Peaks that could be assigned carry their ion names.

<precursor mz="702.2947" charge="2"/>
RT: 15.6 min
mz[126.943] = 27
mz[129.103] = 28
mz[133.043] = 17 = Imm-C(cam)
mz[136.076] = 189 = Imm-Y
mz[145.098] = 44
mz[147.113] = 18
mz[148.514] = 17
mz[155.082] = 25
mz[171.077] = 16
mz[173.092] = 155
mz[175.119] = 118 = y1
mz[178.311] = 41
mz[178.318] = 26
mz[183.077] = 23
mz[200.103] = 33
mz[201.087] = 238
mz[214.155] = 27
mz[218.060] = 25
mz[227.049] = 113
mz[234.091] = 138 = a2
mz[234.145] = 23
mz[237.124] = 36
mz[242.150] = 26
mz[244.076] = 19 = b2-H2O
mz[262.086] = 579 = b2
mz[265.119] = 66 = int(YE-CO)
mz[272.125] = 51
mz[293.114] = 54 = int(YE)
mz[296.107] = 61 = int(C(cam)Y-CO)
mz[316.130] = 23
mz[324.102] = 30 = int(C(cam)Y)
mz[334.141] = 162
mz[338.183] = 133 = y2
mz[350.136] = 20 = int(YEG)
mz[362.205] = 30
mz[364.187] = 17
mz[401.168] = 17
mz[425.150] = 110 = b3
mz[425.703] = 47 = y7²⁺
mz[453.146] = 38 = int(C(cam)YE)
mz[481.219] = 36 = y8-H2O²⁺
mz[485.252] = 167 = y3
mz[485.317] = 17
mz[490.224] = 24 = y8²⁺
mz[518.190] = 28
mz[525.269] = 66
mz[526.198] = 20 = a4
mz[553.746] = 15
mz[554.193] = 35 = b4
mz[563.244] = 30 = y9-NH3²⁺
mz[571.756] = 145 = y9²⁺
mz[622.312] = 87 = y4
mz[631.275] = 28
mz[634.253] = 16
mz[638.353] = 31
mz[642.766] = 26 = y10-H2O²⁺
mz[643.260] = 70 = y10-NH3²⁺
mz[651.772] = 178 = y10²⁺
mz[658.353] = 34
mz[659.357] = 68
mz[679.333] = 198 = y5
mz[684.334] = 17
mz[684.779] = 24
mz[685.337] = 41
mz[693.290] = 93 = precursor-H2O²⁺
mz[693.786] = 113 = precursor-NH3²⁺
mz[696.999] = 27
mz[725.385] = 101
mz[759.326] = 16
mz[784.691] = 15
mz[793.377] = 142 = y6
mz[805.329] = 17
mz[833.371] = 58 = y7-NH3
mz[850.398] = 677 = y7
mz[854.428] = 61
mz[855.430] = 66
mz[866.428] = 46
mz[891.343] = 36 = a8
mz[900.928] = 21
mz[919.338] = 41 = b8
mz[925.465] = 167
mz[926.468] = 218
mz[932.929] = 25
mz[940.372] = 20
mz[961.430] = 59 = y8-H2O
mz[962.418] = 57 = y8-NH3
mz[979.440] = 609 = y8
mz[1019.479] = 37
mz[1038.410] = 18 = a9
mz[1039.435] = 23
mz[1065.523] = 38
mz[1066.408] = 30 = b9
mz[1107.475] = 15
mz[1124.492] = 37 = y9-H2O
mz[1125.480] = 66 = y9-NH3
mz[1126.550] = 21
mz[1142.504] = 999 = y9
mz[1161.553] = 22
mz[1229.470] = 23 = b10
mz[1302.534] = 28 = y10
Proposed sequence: TC(cam)YEGNGHFYR (confidence 0.99)
Mods: carbamidomethylation on C2
Share of listed intensity explained: 69%
From protein: Urokinase-type plasminogen activator (PLAU, P00749)
Species: Homo sapiens

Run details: The sample derives from Homo sapiens. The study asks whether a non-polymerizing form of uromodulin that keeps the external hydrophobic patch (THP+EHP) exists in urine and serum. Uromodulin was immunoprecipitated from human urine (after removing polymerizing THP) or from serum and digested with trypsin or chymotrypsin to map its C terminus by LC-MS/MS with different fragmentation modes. Conditions of this sample: method: Orbitrap Fusion Lumos, trypsin digest, EThcD. The protease here was trypsin. MS2 fragmentation method: HCD.